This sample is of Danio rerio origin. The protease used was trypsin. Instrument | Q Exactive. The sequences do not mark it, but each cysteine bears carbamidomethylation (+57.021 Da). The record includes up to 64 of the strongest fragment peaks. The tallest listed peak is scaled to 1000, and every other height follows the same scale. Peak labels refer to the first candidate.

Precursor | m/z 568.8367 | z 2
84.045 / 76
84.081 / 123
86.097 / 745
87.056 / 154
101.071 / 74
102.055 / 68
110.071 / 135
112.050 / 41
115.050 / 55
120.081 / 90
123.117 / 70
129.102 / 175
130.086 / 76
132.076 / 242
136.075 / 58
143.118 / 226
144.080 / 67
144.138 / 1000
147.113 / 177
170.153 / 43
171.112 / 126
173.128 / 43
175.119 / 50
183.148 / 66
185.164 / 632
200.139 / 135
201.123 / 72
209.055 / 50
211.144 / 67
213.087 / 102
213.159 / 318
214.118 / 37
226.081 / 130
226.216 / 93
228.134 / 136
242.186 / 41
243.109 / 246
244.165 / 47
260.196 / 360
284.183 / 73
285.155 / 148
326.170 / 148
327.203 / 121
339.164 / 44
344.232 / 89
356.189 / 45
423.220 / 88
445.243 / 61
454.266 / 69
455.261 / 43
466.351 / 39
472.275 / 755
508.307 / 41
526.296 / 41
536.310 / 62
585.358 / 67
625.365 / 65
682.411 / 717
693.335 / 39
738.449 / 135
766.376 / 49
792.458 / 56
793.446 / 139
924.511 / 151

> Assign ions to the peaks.
147.113: y1 +K
260.196: y2 +L
472.275: y4 +PD
585.358: y5 +L
682.411: y6 +P
924.511: y8 +NQ
213.159: b2 +VL
327.203: b3 +N
455.261: b4 +Q
129.102: y1-H2O
130.086: y1-NH3
242.186: y2-H2O
454.266: y4-H2O
792.458: y7-H2O
793.446: y7-NH3
185.164: a2
183.148: int PL-CO
200.139: int LN-CO
211.144: int PL
213.087: int PD
228.134: int LN
243.109: int NQ
326.170: int LPD
356.189: int LNQ
423.220: int PLPD
536.310: int PLPDL
84.045: Imm-Q-NH3
84.081: Imm-K-NH3
86.097: Imm-L/I
87.056: Imm-N
101.071: Imm-Q

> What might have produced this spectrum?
{"VLNQPLPDLK": "almost certain"}